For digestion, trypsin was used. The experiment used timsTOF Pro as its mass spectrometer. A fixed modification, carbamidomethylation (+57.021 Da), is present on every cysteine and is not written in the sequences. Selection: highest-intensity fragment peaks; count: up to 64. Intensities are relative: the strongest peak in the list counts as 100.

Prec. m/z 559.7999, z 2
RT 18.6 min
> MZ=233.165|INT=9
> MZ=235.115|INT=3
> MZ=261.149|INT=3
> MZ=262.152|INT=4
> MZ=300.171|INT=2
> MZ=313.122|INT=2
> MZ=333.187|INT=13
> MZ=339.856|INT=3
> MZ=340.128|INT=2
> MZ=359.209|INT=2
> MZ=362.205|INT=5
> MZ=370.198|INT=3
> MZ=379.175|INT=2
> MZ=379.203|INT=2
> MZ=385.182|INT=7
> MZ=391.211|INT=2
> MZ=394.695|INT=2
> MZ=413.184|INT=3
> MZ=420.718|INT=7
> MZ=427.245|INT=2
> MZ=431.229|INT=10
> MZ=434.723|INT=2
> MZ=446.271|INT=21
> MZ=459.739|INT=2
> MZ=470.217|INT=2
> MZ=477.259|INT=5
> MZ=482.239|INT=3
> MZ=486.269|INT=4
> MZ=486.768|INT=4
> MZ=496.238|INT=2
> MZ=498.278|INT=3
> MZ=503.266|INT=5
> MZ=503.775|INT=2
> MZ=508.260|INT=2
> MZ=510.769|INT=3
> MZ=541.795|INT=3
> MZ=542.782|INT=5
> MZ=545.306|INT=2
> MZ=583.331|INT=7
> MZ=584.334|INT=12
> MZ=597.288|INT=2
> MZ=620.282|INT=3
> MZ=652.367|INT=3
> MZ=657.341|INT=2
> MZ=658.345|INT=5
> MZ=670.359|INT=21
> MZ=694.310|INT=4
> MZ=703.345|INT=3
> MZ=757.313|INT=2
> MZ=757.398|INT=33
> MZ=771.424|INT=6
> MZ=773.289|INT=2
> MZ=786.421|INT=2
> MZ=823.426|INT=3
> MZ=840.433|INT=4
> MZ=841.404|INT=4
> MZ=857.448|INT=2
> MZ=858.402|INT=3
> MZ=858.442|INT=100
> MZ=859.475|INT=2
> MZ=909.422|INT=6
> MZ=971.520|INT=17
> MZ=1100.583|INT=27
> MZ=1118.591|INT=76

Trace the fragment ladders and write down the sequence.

The precursor m/z of 559.7999 at charge 2+ translates to a neutral mass of 1117.585 Da.

y series, C-terminal end first, starting from the mass of water plus a proton (19.018):
y2 262.152: +243.134 = a gap that may be D + K, or R + S (this step gives no order)
y3 333.187: +71.035 = A
y4 446.271: +113.084 = L/I
y5 583.331: +137.060 = H
y6 670.359: +87.028 = S
y7 757.398: +87.039 = S
y8 858.442: +101.044 = T
y9 971.520: +113.078 = L/I
Difference between MH+ and the last y ion: 147.07 = F

Reading from the N-terminal end, the b series starts at a proton (1.007):
b? 362.205: +361.198 = residues not identified by this step
b? 786.421: +424.216 = residues not identified by this step
b? 857.448: +71.027 = A
Gap between the last b ion and the whole peptide (MH+, less water): 243.13 = a gap that may be D + K, or R + S (this step gives no order)

Together the steps give FLTSSHLA[243.134], with each open stretch written as its mass. L is written for L/I.

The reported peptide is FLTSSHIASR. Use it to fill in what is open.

243.134: SR, 243.133 by calculation
The peptide's calculated mass is 1117.588 Da.

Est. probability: 99%
Assignments: {"262.152": "y2", "333.187": "y3", "446.271": "y4", "583.331": "y5", "670.359": "y6", "757.398": "y7", "379.203": "y7(2+)", "858.442": "y8", "971.520": "y9", "486.269": "y9(2+)", "362.205": "b3", "786.421": "b7", "857.448": "b8", "370.198": "y7-H2O(2+)", "840.433": "y8-H2O", "841.404": "y8-NH3", "420.718": "y8-H2O(2+)", "477.259": "y9-H2O(2+)", "431.229": "b4-H2O", "233.165": "a2", "1118.591": "precursor", "486.768": "y9(2+) iso1"}